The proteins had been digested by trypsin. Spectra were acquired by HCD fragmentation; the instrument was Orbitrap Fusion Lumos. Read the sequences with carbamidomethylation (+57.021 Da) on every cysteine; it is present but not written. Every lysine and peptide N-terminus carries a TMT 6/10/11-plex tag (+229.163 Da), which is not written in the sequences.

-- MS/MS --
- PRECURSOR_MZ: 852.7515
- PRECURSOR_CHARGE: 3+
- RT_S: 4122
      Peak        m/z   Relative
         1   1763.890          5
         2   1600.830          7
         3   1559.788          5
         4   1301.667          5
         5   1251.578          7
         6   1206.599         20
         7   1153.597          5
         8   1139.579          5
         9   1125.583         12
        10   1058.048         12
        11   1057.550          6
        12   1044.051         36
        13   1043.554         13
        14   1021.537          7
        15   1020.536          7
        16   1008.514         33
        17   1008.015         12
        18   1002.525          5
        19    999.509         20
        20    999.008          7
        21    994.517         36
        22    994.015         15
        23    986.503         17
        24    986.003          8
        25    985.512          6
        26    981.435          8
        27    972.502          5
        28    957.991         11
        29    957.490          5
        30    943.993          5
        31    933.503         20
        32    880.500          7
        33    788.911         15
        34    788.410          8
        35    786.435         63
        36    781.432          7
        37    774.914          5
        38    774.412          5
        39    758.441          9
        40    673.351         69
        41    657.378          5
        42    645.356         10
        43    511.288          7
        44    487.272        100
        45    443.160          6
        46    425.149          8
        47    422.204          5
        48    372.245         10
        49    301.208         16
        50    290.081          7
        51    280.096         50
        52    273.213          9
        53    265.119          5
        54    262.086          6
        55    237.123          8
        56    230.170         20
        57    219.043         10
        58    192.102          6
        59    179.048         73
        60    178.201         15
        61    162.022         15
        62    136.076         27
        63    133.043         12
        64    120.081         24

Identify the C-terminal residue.
C = cysteine.

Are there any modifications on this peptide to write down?
No reportable modification.

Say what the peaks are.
[(179.048, "y1 +C"), (280.096, "y2 +T"), (443.160, "y3 +Y"), (981.435, "y9"), (1251.578, "y11 +NR"), (301.208, "b1 +A"), (372.245, "b2 +A"), (487.272, "b3 +D"), (673.351, "b4 +W"), (786.435, "b5 +L"), (933.503, "b6 +F"), (1020.536, "b7 +S"), (1206.599, "b9 +AD"), (788.410, "b12++ +VNR"), (957.490, "b16++"), (1008.015, "b17++ +T"), (1057.550, "b18++ +V"), (262.086, "y2-H2O"), (425.149, "y3-H2O"), (1002.525, "b7-H2O"), (999.008, "b17-H2O++"), (999.509, "b17-NH3++"), (273.213, "a1"), (645.356, "a4"), (758.441, "a5"), (237.123, "internal YT-CO"), (265.119, "internal YT"), (120.081, "imm F"), (133.043, "imm C(cam)"), (136.076, "imm Y"), (230.170, "whole tag"), (788.911, "b12++ M+1"), (957.991, "b16++ M+1"), (1021.537, "b7 M+1"), (1058.048, "b18++ M+1")]

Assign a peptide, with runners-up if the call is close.
AADWLFSADVNRPPGSTVYTC - firm, 99%